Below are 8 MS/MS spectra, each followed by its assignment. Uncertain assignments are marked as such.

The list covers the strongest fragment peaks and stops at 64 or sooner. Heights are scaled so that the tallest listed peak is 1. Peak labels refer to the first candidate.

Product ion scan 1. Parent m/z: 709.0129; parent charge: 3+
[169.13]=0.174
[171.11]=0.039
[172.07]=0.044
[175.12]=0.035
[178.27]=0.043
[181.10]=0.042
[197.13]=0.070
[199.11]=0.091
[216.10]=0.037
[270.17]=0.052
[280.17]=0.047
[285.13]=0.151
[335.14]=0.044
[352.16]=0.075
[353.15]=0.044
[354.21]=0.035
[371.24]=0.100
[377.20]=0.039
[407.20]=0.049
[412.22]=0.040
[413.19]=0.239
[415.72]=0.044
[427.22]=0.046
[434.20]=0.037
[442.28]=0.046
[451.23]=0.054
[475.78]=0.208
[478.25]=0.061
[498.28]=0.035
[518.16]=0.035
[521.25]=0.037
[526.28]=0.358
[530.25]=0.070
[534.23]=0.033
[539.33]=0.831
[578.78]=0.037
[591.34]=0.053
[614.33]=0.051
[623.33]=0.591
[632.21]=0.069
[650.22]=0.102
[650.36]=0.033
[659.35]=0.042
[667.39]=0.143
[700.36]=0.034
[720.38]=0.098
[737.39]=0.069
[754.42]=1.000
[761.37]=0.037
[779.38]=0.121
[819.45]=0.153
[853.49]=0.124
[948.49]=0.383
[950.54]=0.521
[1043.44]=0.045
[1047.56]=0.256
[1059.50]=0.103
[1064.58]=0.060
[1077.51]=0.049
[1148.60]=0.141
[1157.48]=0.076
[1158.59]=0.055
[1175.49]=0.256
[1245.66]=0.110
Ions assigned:
| m/z | ion |
|---|---|
| 175.12 | y1 +R |
| 371.24 | y3 +PV |
| 442.28 | y4 +A |
| 539.33 | y5 +P |
| 270.17 | y5^2 |
| 667.39 | y6 +Q |
| 754.42 | y7 +S |
| 853.49 | y8 +V |
| 950.54 | y9 +P |
| 475.78 | y9^2 |
| 1064.58 | y10 +N |
| 285.13 | b2 +FH |
| 413.19 | b3 +Q |
| 526.28 | b4 +I |
| 623.33 | b5 +P |
| 1175.49 | b10 |
| 354.21 | y3-17 |
| 650.36 | y6-17 |
| 737.39 | y7-17 |
| 1047.56 | y10-17 |
| 659.35 | y13-98^2 |
| 779.38 | b7-98 |
| 1043.44 | b9-18 |
| 1077.51 | b10-98 |
| 1157.48 | b10-18 |
| 498.28 | a4 |
| 169.13 | internal PV-28 |
| 197.13 | internal PV |
| 216.10 | internal SQ |
| 412.22 | internal PVSQ |
| 650.22 | internal PSS(ph)PSN |
Match: FHQIPSS(ph)PSNPVSQPAPVR
How sure: probable
Other contenders: FHQIPS(ph)SPSNPVSQPAPVR [outside chance]
Chemical formula: C91H142N27O30P; Calculated monoisotopic mass: 2124.0154 Da; Precursor error: +0.7 ppm; Matched intensity: 72%; Observed mass: 2124.017 Da

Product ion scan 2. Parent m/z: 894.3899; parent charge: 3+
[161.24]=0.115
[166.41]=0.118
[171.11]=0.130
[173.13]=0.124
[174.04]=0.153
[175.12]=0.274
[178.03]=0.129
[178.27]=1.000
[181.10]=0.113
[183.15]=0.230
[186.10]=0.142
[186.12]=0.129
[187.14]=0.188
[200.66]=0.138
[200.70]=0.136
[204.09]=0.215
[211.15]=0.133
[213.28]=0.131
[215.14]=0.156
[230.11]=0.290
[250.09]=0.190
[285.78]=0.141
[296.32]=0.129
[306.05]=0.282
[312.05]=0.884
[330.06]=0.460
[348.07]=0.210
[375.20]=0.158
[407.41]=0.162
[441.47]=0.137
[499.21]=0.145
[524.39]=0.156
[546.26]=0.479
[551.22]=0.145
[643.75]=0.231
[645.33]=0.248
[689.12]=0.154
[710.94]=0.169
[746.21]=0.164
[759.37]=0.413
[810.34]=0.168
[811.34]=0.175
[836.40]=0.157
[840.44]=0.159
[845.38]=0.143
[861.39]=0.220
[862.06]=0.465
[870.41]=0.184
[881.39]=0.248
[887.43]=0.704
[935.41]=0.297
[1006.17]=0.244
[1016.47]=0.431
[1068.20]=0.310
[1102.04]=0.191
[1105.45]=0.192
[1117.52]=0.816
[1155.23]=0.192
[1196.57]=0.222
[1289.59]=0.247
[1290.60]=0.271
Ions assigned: no assignments
Match: no confident match
Observed mass: 2680.148 Da

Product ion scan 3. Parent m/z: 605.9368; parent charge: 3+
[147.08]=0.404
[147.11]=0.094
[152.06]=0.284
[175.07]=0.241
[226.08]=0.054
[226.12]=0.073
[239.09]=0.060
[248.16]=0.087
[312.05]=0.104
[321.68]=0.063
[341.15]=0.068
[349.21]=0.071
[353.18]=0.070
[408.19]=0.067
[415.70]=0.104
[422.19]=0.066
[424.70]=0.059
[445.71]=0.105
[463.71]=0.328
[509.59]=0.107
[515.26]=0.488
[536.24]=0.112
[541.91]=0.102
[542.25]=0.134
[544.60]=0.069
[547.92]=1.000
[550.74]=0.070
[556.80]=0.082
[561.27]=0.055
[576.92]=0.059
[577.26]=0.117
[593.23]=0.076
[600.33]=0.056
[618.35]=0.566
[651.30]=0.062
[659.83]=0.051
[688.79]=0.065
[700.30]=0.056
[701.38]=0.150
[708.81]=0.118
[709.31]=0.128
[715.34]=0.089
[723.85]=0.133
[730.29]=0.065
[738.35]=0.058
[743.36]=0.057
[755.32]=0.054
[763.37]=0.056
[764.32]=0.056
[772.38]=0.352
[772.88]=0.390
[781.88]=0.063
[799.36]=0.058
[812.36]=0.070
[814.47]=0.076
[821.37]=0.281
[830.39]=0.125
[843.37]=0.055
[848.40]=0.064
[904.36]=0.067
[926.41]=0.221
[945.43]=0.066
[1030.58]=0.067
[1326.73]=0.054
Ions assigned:
| m/z | ion |
|---|---|
| 147.11 | y1 +K |
| 248.16 | y2 +T |
| 349.21 | y3 +T |
| 618.35 | y6 +PTA |
| 799.36 | y7 +T(ph) |
| 651.30 | y11^2 |
| 708.81 | y12^2 +D |
| 821.37 | y14^2 +PQ |
| 547.92 | y14^3 |
| 576.92 | y15^3 +S |
| 175.07 | b2 +SS |
| 904.36 | b8 |
| 600.33 | y6-18 |
| 701.38 | y7-98 |
| 814.47 | y8-98 |
| 659.83 | y12-98^2 |
| 700.30 | y12-17^2 |
| 723.85 | y13-98^2 |
| 764.32 | y13-17^2 |
| 772.38 | y14-98^2 |
| 812.36 | y14-18^2 |
| 550.74 | b10-98^2 |
| 147.08 | a2 |
| 341.15 | internal PQD |
| 593.23 | internal PQDHD |
| 730.29 | internal PQDHDH |
| 577.26 | y15^3 iso1 |
| 709.31 | y12^2 iso1 |
| 772.88 | y14-98^2 iso1 |
Match: SSPQDHDHLT(ph)PTATTK
How sure: secure
Chemical formula: C72H115N22O31P; Calculated monoisotopic mass: 1814.7836 Da; Precursor error: +2.7 ppm; Matched intensity: 58%; Observed mass: 1814.789 Da

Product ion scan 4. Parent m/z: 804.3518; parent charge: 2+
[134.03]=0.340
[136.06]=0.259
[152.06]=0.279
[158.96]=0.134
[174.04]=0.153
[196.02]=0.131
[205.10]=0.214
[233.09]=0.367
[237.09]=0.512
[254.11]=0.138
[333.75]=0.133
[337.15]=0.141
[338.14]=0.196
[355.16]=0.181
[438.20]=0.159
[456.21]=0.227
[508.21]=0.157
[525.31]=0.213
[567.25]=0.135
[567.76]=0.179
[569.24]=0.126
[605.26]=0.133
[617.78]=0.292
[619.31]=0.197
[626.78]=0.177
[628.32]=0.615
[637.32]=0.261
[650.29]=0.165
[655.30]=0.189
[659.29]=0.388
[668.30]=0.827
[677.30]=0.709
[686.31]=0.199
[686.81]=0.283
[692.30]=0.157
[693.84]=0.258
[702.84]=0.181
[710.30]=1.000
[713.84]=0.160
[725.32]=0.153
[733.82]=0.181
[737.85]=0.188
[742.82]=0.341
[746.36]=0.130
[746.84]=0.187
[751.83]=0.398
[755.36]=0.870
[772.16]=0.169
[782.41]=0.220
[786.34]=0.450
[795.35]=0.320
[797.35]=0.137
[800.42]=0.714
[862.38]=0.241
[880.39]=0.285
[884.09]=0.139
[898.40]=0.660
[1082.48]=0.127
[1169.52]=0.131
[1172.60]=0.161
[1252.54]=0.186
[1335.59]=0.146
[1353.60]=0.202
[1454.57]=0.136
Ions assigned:
| m/z | ion |
|---|---|
| 237.09 | y2 +MS |
| 338.14 | y3 +T |
| 710.30 | y7 |
| 797.35 | b7 |
| 898.40 | b8 +T |
| 1082.48 | b10 +PS |
| 1169.52 | b11 +S |
| 686.31 | b13^2 +TT |
| 751.83 | b14^2 +M |
| 508.21 | y5-18 |
| 525.31 | b5-18 |
| 800.42 | b8-98 |
| 880.39 | b8-18 |
| 1172.60 | b12-98 |
| 1252.54 | b12-18 |
| 626.78 | b12-18^2 |
| 1353.60 | b13-18 |
| 637.32 | b13-98^2 |
| 677.30 | b13-18^2 |
| 702.84 | b14-98^2 |
| 742.82 | b14-18^2 |
| 755.36 | precursor-98^2 |
| 795.35 | precursor-18^2 |
| 205.10 | internal TM-28 |
| 233.09 | internal TM |
| 605.26 | internal PSSTTM |
| 686.81 | b13^2 iso1 |
Match: KKQSASS(ph)TPSSTTMS
How sure: uncertain
Other contenders: KKQS(ph)ASSTPSSTTMS [outside chance]; KKQSASST(ph)PSSTTMS [outside chance]; KKQSAS(ph)STPSSTTMS [outside chance]
Observed mass: 1606.689 Da

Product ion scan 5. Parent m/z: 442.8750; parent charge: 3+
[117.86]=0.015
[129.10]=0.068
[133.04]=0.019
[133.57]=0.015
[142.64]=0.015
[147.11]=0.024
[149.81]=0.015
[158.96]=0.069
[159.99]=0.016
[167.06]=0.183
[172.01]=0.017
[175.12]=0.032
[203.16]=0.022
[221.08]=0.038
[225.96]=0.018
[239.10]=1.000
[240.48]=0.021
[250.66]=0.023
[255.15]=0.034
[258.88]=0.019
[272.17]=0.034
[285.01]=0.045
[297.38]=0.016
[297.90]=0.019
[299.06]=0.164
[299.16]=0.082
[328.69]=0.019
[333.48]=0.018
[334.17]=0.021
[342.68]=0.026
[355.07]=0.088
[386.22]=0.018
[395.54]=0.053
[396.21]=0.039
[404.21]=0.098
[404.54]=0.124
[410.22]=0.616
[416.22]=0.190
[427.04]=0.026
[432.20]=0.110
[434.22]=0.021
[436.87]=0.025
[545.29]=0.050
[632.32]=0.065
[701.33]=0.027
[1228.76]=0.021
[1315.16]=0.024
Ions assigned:
| m/z | ion |
|---|---|
| 175.12 | y1 +R |
| 272.17 | y2 +P |
| 432.20 | y3 +C(cam) |
| 545.29 | y4 +I |
| 632.32 | y5 +S |
| 255.15 | y2-17 |
| 299.16 | b5-98^2 |
| 342.68 | b6-98^2 |
| 410.22 | precursor-98^3 |
| 436.87 | precursor-18^3 |
| 133.04 | imm(C(cam)) |
Match: TRRNS(ph)SIC(cam)PR
How sure: favoured
Other contenders: T(ph)RRNSSIC(cam)PR [outside chance]
Observed mass: 1325.603 Da

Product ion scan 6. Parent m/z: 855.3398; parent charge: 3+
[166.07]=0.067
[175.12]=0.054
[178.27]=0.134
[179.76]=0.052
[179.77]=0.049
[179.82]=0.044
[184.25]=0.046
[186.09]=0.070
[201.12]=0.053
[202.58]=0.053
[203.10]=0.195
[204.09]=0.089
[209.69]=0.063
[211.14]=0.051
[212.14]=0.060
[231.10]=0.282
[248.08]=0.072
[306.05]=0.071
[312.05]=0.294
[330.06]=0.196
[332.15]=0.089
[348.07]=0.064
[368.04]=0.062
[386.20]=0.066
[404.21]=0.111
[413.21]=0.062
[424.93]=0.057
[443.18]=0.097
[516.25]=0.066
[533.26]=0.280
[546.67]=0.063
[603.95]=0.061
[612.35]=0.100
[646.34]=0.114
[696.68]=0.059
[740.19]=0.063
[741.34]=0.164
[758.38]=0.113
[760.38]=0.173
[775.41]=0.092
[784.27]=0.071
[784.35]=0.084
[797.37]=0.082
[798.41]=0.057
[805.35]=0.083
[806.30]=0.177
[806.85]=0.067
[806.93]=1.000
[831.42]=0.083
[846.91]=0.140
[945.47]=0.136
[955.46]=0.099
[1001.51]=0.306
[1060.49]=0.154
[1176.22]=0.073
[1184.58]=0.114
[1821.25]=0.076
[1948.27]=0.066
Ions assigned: no assignments
Match: no peptide assigned
Observed mass: 2562.998 Da

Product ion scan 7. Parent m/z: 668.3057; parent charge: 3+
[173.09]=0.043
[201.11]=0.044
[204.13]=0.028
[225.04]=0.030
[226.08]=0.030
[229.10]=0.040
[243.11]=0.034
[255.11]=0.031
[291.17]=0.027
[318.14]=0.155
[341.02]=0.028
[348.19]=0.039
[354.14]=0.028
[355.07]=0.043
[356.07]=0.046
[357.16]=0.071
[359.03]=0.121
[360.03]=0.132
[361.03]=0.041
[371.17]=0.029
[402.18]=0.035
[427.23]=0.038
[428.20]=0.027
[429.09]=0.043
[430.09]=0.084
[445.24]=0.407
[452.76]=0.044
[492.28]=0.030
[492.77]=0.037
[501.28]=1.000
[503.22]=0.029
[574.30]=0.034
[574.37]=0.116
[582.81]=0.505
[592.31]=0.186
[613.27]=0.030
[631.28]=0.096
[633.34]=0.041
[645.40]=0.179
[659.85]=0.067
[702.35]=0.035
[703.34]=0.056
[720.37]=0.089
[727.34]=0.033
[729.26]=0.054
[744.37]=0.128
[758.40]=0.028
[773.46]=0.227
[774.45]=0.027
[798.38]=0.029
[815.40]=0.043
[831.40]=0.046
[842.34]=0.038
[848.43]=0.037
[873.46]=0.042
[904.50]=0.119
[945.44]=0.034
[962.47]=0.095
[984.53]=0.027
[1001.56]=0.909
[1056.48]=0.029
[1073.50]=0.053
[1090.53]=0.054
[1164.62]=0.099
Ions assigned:
| m/z | ion |
|---|---|
| 204.13 | y2 +GK |
| 291.17 | y3 +S |
| 348.19 | y4 +G |
| 445.24 | y5 +P |
| 592.31 | y6 +F |
| 720.37 | y7 +Q |
| 848.43 | y8 +Q |
| 962.47 | y9 +N |
| 1090.53 | y10 +Q |
| 729.26 | b6 |
| 842.34 | b7 +L |
| 427.23 | y5-18 |
| 574.30 | y6-18 |
| 702.35 | y7-18 |
| 703.34 | y7-17 |
| 831.40 | y8-17 |
| 945.44 | y9-17 |
| 1073.50 | y10-17 |
| 255.11 | b3-98 |
| 402.18 | b4-98 |
| 503.22 | b5-98 |
| 631.28 | b6-98 |
| 744.37 | b7-98 |
| 815.40 | b8-98 |
| 371.17 | internal QNQ |
Match: ANS(ph)FTQLAQNQQFPGSGK
How sure: favoured
Other contenders: ANSFT(ph)QLAQNQQFPGSGK [outside chance]
Observed mass: 2001.895 Da

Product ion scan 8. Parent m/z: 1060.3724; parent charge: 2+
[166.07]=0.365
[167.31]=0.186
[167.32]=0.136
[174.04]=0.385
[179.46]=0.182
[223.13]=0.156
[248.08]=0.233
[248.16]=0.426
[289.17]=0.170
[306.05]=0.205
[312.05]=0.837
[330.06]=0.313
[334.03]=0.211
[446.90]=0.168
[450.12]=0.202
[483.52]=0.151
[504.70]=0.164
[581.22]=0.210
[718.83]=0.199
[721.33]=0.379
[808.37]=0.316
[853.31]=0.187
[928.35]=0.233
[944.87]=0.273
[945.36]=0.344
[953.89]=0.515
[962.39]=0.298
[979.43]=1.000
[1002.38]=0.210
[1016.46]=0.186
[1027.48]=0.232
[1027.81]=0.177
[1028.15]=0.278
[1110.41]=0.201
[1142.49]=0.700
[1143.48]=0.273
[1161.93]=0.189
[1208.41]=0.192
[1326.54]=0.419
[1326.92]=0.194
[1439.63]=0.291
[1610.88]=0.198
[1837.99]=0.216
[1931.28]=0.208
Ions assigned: no assignments
Match: no confident match
Observed mass: 2118.730 Da

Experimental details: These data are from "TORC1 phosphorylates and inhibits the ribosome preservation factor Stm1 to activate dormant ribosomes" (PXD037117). The study covers Saccharomyces cerevisiae and Homo sapiens. The instrument used was Orbitrap Fusion Lumos.